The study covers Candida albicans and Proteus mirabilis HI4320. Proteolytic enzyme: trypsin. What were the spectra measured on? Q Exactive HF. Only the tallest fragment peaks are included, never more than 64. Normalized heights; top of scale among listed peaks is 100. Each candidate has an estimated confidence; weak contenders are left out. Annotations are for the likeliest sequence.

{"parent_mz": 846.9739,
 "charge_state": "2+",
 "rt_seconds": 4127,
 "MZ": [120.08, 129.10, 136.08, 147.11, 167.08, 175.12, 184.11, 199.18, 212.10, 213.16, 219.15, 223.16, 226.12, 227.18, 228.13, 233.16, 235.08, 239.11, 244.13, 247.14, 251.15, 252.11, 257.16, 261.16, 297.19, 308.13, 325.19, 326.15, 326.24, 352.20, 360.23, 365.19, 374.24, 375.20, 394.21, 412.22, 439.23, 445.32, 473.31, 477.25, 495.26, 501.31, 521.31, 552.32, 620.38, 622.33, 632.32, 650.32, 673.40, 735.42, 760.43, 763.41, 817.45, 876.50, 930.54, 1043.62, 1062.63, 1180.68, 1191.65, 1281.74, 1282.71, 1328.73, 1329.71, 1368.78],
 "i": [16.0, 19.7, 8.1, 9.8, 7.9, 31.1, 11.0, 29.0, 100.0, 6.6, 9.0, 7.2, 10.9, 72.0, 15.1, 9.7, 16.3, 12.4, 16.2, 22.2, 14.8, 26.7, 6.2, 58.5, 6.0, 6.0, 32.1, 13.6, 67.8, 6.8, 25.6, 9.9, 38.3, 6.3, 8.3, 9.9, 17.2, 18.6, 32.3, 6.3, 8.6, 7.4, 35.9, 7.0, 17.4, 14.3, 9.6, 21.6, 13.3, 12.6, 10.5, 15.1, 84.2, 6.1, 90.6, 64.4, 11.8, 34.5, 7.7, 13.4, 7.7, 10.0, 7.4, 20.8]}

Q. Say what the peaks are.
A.
  175.12 y1 +R
  501.31 y5
  673.40 y7 +TA
  760.43 y8 +S
  817.45 y9 +G
  930.54 y10 +L
  1043.62 y11 +L
  1180.68 y12 +H
  1281.74 y13 +T
  212.10 b2 +PN
  325.19 b3 +I
  412.22 b4 +S
  650.32 b6 +TH
  763.41 b7 +L
  876.50 b8 +L
  257.16 y2-NH3
  394.21 b4-H2O
  495.26 b5-H2O
  632.32 b6-H2O
  184.11 a2
  297.19 a3
  622.33 a6
  735.42 a7
  199.18 LL-CO internal
  223.16 HL-CO internal
  226.12 TAA-H2O internal
  227.18 LL internal
  228.13 NI internal
  239.11 TH internal
  244.13 TAA internal
  251.15 HL internal
  352.20 THL internal
  439.23 ISTH internal

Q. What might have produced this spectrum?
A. PNISTHLLGSTAAGVVR
Estimated confidence: firm, 99%

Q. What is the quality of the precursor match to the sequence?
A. The error is +0.8 ppm relative to the theoretical m/z of 846.9732.

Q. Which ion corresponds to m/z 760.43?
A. m/z 760.43 is assigned as y8, that is, the last 8 residues (STAAGVVR), charge 1+.

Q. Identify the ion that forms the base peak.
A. mz=212.10; ion=b2; description=the first 2 residues (PN), charge 1+

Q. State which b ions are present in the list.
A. b2, b3, b4, b6, b7 and b8.